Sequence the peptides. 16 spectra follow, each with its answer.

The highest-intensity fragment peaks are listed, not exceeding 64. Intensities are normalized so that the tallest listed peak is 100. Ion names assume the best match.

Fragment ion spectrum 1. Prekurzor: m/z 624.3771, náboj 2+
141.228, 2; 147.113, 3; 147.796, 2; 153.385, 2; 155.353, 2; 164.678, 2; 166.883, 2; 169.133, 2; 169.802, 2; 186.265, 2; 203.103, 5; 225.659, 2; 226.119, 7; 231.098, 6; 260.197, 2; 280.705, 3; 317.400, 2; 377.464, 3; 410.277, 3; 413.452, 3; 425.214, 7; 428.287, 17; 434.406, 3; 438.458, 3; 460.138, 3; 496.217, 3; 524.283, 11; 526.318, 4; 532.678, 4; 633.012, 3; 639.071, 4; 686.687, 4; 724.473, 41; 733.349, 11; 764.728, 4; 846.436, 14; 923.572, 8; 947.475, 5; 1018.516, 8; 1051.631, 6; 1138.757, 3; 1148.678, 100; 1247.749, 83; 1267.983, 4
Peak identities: y(1)+ +K at 147.113; y(2)+ +L at 260.197; y(4)+ +PA at 428.287; y(7)+ +PAK at 724.473; y(9)+ +AQ at 923.572; y(10)+ +Q at 1051.631; y(10)++ at 526.318; y(11)+ +P at 1148.678; b(5)+ at 524.283; y(4)-H2O+ at 410.277; a(2)+ at 169.133; precursor+ at 1247.749; internal PQ at 226.119; internal PQAQ at 425.214
Peptide call: VPQAQPAKPALK
ID confidence: 99%
Lower-ranked matches: -

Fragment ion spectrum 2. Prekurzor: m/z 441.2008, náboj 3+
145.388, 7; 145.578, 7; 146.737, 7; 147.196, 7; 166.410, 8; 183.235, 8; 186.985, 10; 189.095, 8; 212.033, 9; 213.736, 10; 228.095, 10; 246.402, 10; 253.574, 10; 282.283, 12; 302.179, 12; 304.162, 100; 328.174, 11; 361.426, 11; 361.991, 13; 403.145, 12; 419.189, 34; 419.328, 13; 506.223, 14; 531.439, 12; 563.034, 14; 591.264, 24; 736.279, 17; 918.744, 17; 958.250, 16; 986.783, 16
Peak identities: y(2)+ +ER at 304.162; y(3)+ +D at 419.189; y(4)+ +S at 506.223; y(6)+ +DD at 736.279
Peptide call: KKDVDDDSDER
ID confidence: 90%
Lower-ranked matches: -

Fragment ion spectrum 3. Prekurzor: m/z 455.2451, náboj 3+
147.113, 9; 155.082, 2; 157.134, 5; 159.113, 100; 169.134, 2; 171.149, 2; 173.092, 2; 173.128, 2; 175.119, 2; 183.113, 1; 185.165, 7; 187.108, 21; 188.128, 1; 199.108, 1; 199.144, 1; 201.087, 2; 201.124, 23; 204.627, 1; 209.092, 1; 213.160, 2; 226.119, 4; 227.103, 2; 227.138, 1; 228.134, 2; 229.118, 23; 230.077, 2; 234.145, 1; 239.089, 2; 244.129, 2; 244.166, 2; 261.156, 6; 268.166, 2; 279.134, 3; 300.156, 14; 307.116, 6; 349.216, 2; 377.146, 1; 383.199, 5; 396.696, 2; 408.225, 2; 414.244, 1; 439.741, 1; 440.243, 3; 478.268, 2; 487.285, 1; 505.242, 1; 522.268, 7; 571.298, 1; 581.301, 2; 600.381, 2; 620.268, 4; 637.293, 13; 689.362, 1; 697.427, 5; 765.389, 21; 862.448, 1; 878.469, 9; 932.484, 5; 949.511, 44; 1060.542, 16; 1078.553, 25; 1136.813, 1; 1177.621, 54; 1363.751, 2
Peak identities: y(1)+ +K at 147.113; y(2)+ +N at 261.156; y(3)+ +F at 408.225; y(4)+ +N at 522.268; y(5)+ +D at 637.293; y(6)+ +K at 765.389; y(6)++ at 383.199; y(7)+ +L at 878.469; y(7)++ at 439.741; y(8)+ +A at 949.511; y(9)+ +E at 1078.553; y(10)+ +V at 1177.621; b(2)+ +SV at 187.108; y(2)-NH3+ at 244.129; y(4)-NH3+ at 505.242; y(5)-NH3+ at 620.268; y(8)-NH3+ at 932.484; y(9)-H2O+ at 1060.542; b(3)-H2O+ at 268.166; a(2)+ at 159.113; internal VV-CO at 171.149; internal EA-CO at 173.092; internal VV at 199.144; internal EA at 201.087; internal VE-CO at 201.124; internal VE at 229.118; internal DN at 230.077; internal VEA at 300.156; internal DNF at 377.146
Peptide call: SVVEALKDNFNK
ID confidence: 99%
Lower-ranked matches: -

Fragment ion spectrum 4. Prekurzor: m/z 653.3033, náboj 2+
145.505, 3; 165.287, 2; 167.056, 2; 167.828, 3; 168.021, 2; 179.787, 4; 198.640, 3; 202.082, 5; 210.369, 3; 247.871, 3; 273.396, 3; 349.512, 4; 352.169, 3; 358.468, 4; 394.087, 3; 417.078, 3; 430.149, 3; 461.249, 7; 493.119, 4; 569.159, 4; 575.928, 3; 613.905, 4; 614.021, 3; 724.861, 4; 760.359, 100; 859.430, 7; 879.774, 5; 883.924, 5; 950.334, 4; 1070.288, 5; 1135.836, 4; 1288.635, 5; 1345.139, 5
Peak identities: y(4)+ at 461.249; y(7)+ +PSD at 760.359; y(8)+ +V at 859.430; b(2)+ +SN at 202.082; b(5)-NH3+ at 430.149
Peptide call: SNSSAVPSDSQAR
ID confidence: 90%
Lower-ranked matches: -

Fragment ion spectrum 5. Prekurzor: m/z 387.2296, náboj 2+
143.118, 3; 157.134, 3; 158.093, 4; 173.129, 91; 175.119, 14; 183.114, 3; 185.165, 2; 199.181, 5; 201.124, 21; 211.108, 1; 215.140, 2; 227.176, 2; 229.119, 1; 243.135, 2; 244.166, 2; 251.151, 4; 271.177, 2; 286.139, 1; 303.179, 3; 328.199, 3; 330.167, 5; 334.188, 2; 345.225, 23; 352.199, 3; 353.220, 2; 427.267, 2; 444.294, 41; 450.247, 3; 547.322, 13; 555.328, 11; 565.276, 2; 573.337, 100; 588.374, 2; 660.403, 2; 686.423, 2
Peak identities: y(1)+ +R at 175.119; y(3)+ +GI at 345.225; y(4)+ +V at 444.294; y(5)+ +E at 573.337; y(6)+ +L at 686.423; b(2)+ +SL at 201.124; b(3)+ +E at 330.167; y(1)-NH3+ at 158.093; y(2)-NH3+ at 271.177; y(3)-NH3+ at 328.199; y(4)-NH3+ at 427.267; y(5)-H2O+ at 555.328; b(2)-H2O+ at 183.114; a(2)+ at 173.129; internal EV-H2O at 211.108; internal LE-CO at 215.140; internal EV at 229.119; internal LE at 243.135; internal EVG at 286.139
Peptide call: SLEVGIR
ID confidence: 99%
Lower-ranked matches: -

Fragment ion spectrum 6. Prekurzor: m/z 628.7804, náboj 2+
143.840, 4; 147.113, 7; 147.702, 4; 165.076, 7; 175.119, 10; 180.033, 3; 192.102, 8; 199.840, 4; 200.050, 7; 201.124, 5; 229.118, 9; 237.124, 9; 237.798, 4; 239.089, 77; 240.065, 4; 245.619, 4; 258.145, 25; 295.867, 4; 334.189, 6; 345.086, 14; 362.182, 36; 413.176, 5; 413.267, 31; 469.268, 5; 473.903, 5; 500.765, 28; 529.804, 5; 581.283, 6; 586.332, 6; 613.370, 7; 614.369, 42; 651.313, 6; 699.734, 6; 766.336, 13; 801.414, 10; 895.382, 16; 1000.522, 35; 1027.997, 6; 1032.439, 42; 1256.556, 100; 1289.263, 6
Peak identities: y(1)+ +R at 175.119; y(5)+ at 651.313; y(6)+ +D at 766.336; y(7)+ +E at 895.382; y(8)+ +H at 1032.439; b(3)+ +[Gln->pyro-Glu]-QLH at 362.182; a(3)+ at 334.189; precursor+ at 1256.556
Peptide call: [Gln->pyro-Glu]-QLHEDEEFAR
ID confidence: 99%
Lower-ranked matches: -

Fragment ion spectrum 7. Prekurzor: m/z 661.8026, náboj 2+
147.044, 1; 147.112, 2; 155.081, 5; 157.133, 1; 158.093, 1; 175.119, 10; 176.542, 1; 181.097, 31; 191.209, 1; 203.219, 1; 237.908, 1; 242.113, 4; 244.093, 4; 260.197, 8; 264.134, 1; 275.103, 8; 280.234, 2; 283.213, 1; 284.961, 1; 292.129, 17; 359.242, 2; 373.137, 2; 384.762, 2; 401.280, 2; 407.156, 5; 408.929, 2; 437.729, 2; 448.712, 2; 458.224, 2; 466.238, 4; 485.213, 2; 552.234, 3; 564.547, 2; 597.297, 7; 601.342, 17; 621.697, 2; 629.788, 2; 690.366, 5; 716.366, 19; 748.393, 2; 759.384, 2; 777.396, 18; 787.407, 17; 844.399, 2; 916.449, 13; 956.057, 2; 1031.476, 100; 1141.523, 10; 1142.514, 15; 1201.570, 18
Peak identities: y(1)+ +R at 175.119; y(3)+ +AL at 359.242; y(5)+ +QN at 601.342; y(6)+ +D at 716.366; y(7)+ +A at 787.407; y(8)+ +E at 916.449; y(9)+ +D at 1031.476; b(2)+ +YQ at 292.129; b(3)+ +D at 407.156; y(1)-NH3+ at 158.093; y(10)-H2O+ at 1141.523; y(10)-NH3+ at 1142.514; b(2)-NH3+ at 275.103; a(2)+ at 264.134; internal QD at 244.093; internal QDE at 373.137
Peptide call: YQDEADQNALR
ID confidence: 99%
Lower-ranked matches: -

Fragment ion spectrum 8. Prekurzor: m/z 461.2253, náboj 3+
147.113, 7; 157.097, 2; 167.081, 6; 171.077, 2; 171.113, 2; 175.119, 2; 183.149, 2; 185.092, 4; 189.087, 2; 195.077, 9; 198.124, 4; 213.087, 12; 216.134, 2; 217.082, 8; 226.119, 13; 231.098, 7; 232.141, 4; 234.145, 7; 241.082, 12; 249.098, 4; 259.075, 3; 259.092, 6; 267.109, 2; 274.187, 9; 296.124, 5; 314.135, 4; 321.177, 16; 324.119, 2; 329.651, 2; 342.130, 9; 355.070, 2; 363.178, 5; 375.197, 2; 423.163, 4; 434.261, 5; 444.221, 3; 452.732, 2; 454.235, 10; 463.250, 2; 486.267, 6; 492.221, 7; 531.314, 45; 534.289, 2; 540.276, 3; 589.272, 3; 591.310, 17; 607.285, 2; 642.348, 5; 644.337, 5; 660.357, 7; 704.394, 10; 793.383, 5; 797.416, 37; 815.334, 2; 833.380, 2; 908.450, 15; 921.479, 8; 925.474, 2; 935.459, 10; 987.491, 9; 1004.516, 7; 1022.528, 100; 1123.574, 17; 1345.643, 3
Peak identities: y(1)+ +K at 147.113; y(2)+ +S at 234.145; y(3)+ +S at 321.177; y(4)+ +L at 434.261; y(5)+ +P at 531.314; y(6)+ +E at 660.357; y(7)+ +H at 797.416; y(8)+ +Q at 925.474; y(9)+ +P at 1022.528; y(10)+ +T at 1123.574; y(10)+++ at 375.197; b(2)+ +EE at 259.092; y(2)-H2O+ at 216.134; y(6)-H2O+ at 642.348; y(8)-NH3+ at 908.450; y(8)-H2O++ at 454.235; y(9)-H2O+ at 1004.516; b(2)-H2O+ at 241.082; b(3)-H2O+ at 342.130; a(2)+ at 231.098; internal PQ-CO at 198.124; internal PQ at 226.119; internal HE-H2O at 249.098; internal HE at 267.109; internal PQH at 363.178; internal PQHE at 492.221; internal PQHEP at 589.272
Peptide call: EETPQHEPLSSK
ID confidence: 99%
Lower-ranked matches: -

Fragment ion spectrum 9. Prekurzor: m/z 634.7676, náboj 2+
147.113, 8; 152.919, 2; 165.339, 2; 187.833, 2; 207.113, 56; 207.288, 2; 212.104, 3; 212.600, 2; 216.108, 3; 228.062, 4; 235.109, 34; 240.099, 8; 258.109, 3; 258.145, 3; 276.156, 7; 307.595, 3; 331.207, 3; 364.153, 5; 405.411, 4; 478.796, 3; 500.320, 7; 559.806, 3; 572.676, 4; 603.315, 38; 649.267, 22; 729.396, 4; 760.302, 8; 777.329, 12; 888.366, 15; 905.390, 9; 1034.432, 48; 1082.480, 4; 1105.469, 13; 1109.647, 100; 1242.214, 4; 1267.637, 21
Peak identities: y(1)+ +K at 147.113; y(2)+ +E at 276.156; y(5)+ +DEE at 649.267; y(6)+ +Q at 777.329; y(7)+ +Q at 905.390; y(8)+ +E at 1034.432; y(9)+ +A at 1105.469; b(2)+ +YA at 235.109; b(3)+ +E at 364.153; y(2)-H2O+ at 258.145; y(6)-NH3+ at 760.302; y(7)-NH3+ at 888.366; a(2)+ at 207.113; internal EQ-H2O at 240.099; internal EQ at 258.109
Peptide call: YAEQQDEEEK
ID confidence: 99%
Lower-ranked matches: -

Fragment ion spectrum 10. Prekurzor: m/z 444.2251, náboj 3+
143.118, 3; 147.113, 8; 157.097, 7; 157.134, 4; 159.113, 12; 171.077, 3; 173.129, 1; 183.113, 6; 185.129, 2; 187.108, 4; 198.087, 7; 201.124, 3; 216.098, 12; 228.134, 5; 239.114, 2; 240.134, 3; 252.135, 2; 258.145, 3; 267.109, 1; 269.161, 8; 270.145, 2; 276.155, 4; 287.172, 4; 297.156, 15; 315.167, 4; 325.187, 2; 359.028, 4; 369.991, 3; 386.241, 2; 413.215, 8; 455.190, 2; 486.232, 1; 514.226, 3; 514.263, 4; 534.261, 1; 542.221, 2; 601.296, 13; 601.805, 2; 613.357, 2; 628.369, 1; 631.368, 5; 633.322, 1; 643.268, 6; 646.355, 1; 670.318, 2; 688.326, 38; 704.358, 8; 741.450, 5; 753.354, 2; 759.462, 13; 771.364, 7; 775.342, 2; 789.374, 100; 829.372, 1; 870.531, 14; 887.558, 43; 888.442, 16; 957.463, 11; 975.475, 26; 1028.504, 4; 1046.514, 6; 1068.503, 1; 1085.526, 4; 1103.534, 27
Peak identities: y(1)+ +K at 147.113; y(2)+ +E at 276.155; y(3)+ +H at 413.215; y(4)+ +T at 514.263; y(5)+ +S at 601.296; y(6)+ +S at 688.326; y(7)+ +T at 789.374; y(8)+ +V at 888.442; y(9)+ +S at 975.475; y(10)+ +A at 1046.514; y(11)+ +G at 1103.534; y(12)++ +V at 601.805; b(3)+ +GAV at 228.134; y(2)-H2O+ at 258.145; y(6)-H2O+ at 670.318; y(7)-H2O+ at 771.364; y(9)-H2O+ at 957.463; y(10)-H2O+ at 1028.504; y(11)-H2O+ at 1085.526; internal VG at 157.097; internal SV-CO at 159.113; internal VT-CO at 173.129; internal VT-H2O at 183.113; internal SV at 187.108; internal GAS-H2O at 198.087; internal VT at 201.124; internal GAS at 216.098; internal TH at 239.114; internal HE at 267.109; internal VGAS at 315.167; internal STHE at 455.190
Peptide call: GAVGASVTSSTHEK
ID confidence: 99%
Lower-ranked matches: -

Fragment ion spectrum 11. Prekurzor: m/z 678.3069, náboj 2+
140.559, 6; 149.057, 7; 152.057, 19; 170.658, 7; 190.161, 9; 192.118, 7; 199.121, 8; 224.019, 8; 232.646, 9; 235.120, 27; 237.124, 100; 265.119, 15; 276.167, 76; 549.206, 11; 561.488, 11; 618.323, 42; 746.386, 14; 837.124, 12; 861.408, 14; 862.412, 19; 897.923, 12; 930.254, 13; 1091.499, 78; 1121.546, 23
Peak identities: y(2)+ +TR at 276.167; y(6)+ at 618.323; y(7)+ +Q at 746.386; y(8)+ +D at 861.408; y(10)+ +TE at 1091.499; b(2)+ +TY at 265.119; a(2)+ at 237.124
Peptide call: TYTEDQGGIDTR
ID confidence: 90%
Lower-ranked matches: -

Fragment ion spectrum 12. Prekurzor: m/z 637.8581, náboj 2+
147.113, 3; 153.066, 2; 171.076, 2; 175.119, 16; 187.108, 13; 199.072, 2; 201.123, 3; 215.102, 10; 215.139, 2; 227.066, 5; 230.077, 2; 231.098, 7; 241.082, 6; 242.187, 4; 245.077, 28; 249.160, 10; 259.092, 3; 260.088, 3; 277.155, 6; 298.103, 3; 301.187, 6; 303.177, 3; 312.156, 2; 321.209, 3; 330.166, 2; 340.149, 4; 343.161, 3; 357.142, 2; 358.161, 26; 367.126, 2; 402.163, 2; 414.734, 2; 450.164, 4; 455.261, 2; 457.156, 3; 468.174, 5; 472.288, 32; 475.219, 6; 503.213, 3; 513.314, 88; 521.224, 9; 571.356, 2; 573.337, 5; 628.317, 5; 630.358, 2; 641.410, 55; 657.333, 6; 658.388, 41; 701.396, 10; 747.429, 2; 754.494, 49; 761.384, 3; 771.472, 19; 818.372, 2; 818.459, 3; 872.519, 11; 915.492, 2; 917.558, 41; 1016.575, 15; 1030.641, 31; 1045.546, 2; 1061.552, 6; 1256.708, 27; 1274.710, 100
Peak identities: y(1)+ +R at 175.119; y(2)+ +Q at 303.177; y(4)+ +PI at 513.314; y(5)+ +K at 641.410; y(5)++ at 321.209; y(6)+ +L at 754.494; y(7)+ +Y at 917.558; y(8)+ +L at 1030.641; y(9)++ +D at 573.337; b(2)+ +ED at 245.077; b(3)+ +L at 358.161; b(4)+ +Y at 521.224; b(2)-H2O+ at 227.066; b(3)-H2O+ at 340.149; b(4)-H2O+ at 503.213; a(3)+ at 330.166; precursor+ at 1274.710; internal LK at 242.187; internal LY-CO at 249.160; internal LY at 277.155
Peptide call: EDLYLKPIQR
ID confidence: 99%
Lower-ranked matches: -

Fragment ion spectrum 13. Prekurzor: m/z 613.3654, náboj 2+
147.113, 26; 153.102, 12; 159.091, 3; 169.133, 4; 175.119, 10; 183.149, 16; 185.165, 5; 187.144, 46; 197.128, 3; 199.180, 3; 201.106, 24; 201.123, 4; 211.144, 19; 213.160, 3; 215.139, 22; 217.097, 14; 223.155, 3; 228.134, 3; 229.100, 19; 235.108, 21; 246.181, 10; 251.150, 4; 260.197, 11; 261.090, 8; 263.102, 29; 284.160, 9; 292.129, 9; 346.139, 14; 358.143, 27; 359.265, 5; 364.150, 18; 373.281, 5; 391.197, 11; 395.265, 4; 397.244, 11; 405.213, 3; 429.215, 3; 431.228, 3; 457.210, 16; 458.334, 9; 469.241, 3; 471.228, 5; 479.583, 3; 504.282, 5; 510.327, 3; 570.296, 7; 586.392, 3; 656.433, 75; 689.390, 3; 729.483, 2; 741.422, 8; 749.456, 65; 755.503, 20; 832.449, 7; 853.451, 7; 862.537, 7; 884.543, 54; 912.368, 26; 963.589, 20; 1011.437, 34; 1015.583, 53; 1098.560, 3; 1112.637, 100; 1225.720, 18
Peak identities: y(1)+ +K at 147.113; y(2)+ +L at 260.197; y(3)+ +I at 373.281; y(6)+ +PSV at 656.433; y(7)+ +V at 755.503; y(8)+ +E at 884.543; y(9)+ +M at 1015.583; y(10)+ +P at 1112.637; b(2)+ +LP at 211.144; b(4)+ +ME at 471.228; b(5)+ +V at 570.296; b(8)+ +PSV at 853.451; a(2)+ at 183.149; precursor+ at 1225.720; internal VPS at 284.160; internal PME at 358.143; internal PSVI at 397.244; internal PMEV at 457.210; internal PSVIL at 510.327
Peptide call: LPMEVPSVILK
ID confidence: 99%
Lower-ranked matches: -

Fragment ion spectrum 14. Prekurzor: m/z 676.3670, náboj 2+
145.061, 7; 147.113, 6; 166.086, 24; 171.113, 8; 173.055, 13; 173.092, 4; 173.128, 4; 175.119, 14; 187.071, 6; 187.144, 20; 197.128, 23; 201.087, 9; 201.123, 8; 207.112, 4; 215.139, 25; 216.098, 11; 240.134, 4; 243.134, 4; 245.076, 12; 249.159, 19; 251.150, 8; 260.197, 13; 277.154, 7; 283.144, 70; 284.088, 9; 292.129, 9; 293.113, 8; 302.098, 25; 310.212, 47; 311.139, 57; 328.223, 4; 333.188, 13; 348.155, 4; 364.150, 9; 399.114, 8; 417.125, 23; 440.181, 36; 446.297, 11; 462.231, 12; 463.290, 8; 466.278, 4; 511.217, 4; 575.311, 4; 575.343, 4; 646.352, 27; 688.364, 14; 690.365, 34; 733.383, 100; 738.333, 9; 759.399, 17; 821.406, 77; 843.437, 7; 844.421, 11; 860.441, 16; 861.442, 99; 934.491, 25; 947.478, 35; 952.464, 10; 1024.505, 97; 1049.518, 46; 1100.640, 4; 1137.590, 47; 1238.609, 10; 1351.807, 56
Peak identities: y(1)+ +R at 175.119; y(3)+ +SA at 333.188; y(4)+ +E at 462.231; y(5)+ +L at 575.311; y(6)+ +A at 646.352; y(7)+ +S at 733.383; y(8)+ +Q at 861.442; y(9)+ +Y at 1024.505; y(10)+ +L at 1137.590; b(2)+ +LT at 215.139; b(3)+ +L at 328.223; y(8)-H2O+ at 843.437; y(8)-NH3+ at 844.421; b(2)-H2O+ at 197.128; b(3)-H2O+ at 310.212; b(6)-H2O+ at 688.364; b(7)-H2O+ at 759.399; a(2)+ at 187.144; internal QS at 216.098; internal LE at 243.134; internal LY-CO at 249.159; internal LY at 277.154; internal YQ at 292.129
Peptide call: LTLYQSALESAR
ID confidence: 99%
Lower-ranked matches: -

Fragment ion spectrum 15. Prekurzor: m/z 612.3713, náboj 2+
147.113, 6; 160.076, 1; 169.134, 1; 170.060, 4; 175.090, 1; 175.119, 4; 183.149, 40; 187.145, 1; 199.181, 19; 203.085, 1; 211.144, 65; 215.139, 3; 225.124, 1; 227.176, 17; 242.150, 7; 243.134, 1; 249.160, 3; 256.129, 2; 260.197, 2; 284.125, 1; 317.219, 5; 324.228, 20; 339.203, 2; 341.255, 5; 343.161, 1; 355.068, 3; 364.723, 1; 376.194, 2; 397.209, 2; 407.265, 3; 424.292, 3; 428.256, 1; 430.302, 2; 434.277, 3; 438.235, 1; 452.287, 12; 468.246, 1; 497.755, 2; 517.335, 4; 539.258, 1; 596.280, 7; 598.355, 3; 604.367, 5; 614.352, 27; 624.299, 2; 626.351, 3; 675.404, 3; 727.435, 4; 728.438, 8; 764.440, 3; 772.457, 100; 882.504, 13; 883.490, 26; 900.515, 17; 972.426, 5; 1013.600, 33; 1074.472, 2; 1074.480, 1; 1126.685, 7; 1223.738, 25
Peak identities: y(1)+ +K at 147.113; y(2)+ +L at 260.197; y(3)+ +G at 317.219; y(4)+ +L at 430.302; y(5)+ +S at 517.335; y(6)+ +S at 604.367; y(7)+ +A at 675.404; y(8)+ +P at 772.457; y(9)+ +Q at 900.515; y(10)+ +I at 1013.600; y(11)+ +L at 1126.685; b(2)+ +PL at 211.144; b(3)+ +I at 324.228; b(4)+ +Q at 452.287; y(9)-H2O+ at 882.504; y(9)-NH3+ at 883.490; b(4)-H2O+ at 434.277; a(2)+ at 183.149; a(4)+ at 424.292; precursor+ at 1223.738; internal LI-CO at 199.181; internal LI at 227.176; internal IQ at 242.150; internal PAS at 256.129; internal IQP at 339.203; internal PASS at 343.161
Peptide call: PLIQPASSLGLK
ID confidence: 90%
Lower-ranked matches: -

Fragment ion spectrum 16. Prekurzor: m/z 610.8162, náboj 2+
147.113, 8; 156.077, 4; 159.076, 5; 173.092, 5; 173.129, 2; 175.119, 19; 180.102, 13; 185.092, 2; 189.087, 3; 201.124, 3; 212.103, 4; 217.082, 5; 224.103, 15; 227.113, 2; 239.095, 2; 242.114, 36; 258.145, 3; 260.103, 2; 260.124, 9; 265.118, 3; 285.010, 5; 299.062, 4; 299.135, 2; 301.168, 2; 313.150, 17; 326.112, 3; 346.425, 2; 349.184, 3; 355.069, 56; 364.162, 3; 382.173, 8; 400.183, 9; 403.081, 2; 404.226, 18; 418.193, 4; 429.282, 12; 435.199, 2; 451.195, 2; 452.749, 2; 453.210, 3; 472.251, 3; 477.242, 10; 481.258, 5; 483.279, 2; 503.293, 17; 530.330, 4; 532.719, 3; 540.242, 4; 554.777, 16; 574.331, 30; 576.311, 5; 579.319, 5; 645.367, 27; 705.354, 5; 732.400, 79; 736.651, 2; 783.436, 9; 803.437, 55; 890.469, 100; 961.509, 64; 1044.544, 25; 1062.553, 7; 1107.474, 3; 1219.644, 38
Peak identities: y(1)+ +R at 175.119; y(4)+ +SAA at 404.226; y(5)+ +V at 503.293; y(6)+ +A at 574.331; y(7)+ +A at 645.367; y(8)+ +S at 732.400; y(9)+ +A at 803.437; y(10)+ +S at 890.469; y(11)+ +A at 961.509; y(11)++ at 481.258; y(12)+ +T at 1062.553; b(2)+ +AS at 159.076; b(3)+ +T at 260.124; b(5)+ +AS at 418.193; y(11)-H2O++ at 472.251; y(12)-H2O+ at 1044.544; b(3)-H2O+ at 242.114; b(4)-H2O+ at 313.150; b(5)-H2O+ at 400.183; internal TA at 173.092; internal ST at 189.087; internal AVS at 258.145
Peptide call: ASTASASAAVSAAR
ID confidence: 90%
Lower-ranked matches: -

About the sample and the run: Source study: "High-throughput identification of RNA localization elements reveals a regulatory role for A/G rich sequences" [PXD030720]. Organism(s): Mus musculus. Peptides were generated by digestion with trypsin. Instrument: Q Exactive HF. The peak lists were processed by MaxQuant, which moves fragments of known charge to their 1+ m/z.